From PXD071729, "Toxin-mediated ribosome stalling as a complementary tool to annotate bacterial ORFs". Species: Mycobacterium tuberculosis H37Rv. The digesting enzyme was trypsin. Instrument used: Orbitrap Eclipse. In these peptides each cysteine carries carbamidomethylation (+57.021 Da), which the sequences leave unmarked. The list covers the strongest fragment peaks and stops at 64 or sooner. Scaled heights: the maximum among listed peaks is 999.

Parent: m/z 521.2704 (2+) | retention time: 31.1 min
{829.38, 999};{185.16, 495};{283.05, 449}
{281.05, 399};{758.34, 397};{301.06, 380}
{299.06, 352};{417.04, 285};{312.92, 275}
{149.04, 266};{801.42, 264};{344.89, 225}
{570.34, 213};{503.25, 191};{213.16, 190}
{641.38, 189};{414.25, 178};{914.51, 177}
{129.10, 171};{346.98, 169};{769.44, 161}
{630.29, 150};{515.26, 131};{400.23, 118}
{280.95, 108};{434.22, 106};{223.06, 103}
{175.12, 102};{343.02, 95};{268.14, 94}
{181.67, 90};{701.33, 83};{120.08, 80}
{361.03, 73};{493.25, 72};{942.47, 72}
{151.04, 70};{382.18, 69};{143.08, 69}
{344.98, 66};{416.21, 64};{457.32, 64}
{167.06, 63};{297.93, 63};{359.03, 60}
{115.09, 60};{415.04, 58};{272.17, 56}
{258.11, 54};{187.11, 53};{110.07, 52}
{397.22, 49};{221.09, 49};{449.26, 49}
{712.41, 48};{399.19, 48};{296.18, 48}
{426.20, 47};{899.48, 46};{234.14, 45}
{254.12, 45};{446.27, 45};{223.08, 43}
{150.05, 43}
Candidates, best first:
- VLAGADDQPR, 0.99
Theoretical neutral mass: 1040.5251 Da | Precursor error: +1.1 ppm | Backbone bonds with an ion: 9 of 9 | Protein: Probable cation-transporting ATPase I (ctpH, P96271) | Location: 756-765 | Organism: Mycobacterium tuberculosis | Neutral mass: 1040.526 Da | Stretches of unproven order: none
Fragment annotation:
- y1, 175.12
- a2, 185.16
- b2, 213.16
- y2, 272.17
- y3, 400.23
- y4, 515.26
- y5, 630.29
- y6, 701.33
- y7, 758.34
- y8, 829.38
- y9, 942.47
Probably mixed in: AAEGAAGVPAAR (2+), giving b2 143.08, y4 414.25, y6 570.34, y7 641.38, y8 712.41, y9 769.44